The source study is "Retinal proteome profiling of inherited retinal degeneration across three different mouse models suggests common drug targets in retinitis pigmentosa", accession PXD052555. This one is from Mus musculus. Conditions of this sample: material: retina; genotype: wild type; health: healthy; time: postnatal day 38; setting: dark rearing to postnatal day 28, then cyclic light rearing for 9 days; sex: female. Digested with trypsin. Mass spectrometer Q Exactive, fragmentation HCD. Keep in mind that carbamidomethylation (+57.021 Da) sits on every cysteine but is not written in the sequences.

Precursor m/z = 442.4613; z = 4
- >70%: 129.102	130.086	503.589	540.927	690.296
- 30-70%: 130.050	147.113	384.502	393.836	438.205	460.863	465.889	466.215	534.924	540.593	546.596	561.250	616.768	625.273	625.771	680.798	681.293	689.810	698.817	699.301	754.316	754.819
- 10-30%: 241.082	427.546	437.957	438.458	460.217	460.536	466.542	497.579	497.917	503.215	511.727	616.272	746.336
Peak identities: none
Interpretation: unassigned